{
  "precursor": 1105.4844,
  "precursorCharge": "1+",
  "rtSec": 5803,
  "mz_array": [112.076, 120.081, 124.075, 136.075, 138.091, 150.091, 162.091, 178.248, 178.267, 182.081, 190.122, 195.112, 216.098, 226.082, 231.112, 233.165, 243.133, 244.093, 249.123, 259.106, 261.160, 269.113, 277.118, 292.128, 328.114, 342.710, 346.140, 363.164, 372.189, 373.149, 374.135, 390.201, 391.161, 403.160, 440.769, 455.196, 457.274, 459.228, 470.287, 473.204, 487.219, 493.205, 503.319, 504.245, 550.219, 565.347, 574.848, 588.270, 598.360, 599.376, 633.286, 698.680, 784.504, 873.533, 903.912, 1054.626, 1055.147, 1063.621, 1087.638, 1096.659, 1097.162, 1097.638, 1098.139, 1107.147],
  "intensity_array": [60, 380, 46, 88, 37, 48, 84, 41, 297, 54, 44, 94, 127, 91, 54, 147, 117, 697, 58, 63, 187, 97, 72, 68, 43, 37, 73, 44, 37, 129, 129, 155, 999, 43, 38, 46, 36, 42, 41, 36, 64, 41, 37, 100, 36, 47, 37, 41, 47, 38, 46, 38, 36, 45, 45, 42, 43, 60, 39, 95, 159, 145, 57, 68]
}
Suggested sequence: NEFLEFGSY
Posterior probability: 99%
Mods: none
Calculated mass: 1104.4764 Da
Share of listed intensity explained: 58%
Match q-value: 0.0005
Protein: 55 kDa erythrocyte membrane protein (MPP1, Q00013)
Organism: Homo sapiens
Neutral mass: 1104.477 Da
Residues whose order the peaks leave open: N1-E2, F6-G7
Marked peaks: 120.081 (F immonium) | 136.075 (Y immonium) | 182.081 (y1) | 216.098 (a2) | 233.165 (FL-CO internal) | 243.133 (LE internal) | 244.093 (b2) | 249.123 (EF-CO internal) | 259.106 (EF-H2O internal) | 261.160 (FL internal) | 269.113 (y2) | 277.118 (EF internal) | 292.128 (FGS internal) | 363.164 (a3) | 372.189 (EFL-H2O internal) | 390.201 (EFL internal) | 391.161 (b3) | 455.196 (y4-H2O) | 473.204 (y4) | 487.219 (b4-NH3) | 504.245 (b4) | 633.286 (b5)

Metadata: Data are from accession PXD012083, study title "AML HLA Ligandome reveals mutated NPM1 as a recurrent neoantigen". Species of origin: Homo sapiens. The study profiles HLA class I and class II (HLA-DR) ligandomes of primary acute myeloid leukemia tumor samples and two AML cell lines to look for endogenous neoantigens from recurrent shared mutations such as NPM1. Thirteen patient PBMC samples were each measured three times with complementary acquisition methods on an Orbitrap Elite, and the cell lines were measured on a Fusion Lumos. Sample details: clinical group: acute myeloid leukemia; extract: HLA-bound peptides (immunoprecipitation). No digest: the peptides were measured without adding a protease. The spectra were recorded with HCD fragmentation.